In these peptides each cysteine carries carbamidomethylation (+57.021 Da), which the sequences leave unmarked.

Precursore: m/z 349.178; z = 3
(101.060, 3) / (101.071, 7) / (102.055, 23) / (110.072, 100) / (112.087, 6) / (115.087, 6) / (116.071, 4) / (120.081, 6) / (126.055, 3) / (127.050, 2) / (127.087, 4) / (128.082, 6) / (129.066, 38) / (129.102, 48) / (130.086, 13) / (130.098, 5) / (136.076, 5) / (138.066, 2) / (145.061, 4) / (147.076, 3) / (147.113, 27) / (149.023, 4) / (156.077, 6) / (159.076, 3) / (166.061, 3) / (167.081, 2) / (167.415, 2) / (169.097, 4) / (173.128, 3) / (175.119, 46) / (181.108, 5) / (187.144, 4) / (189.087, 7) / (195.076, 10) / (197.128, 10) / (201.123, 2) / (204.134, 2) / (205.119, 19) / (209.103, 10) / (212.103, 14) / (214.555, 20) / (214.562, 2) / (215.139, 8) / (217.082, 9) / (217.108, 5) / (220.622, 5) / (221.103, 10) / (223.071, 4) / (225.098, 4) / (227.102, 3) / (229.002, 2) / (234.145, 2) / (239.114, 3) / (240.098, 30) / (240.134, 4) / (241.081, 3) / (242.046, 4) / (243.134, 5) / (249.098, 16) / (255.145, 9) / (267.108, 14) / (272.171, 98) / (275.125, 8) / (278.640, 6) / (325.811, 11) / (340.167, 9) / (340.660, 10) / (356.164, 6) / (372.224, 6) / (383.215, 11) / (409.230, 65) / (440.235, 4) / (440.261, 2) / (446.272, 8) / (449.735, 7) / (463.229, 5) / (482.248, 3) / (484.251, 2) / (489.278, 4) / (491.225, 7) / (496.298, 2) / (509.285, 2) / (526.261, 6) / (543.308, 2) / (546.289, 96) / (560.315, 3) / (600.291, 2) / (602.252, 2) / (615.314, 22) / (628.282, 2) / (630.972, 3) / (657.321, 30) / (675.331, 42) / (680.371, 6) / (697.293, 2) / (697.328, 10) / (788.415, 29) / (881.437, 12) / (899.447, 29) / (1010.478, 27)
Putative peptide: EQIEHHPR - confident, 99%
Molecular formula: C44H68N16O14
Residues the ladder does not order: E1-Q2
Fragment ions: 101.071 Q immonium, 102.055 a1, 110.072 H immonium, 112.087 R-NH3 immonium, 175.119 y1, 205.119 y3++, 215.139 IE-CO internal, 239.114 EH-CO internal, 240.098 b2-H2O, 241.081 b2-NH3, 243.134 IE internal, 249.098 EH-H2O internal, 255.145 y2-NH3, 267.108 EH internal, 272.171 y2, 275.125 HH internal, 409.230 y3, 449.735 y7-H2O++, 546.289 y4, 657.321 y5-H2O, 675.331 y5, 788.415 y6, 899.447 y7-NH3

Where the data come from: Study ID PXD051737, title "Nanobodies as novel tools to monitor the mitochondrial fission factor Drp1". The sample was taken from Homo sapiens. Protein digestion was performed with trypsin. Data acquired on Q Exactive HF. The peak lists were processed by MaxQuant, which moves fragments of known charge to their 1+ m/z.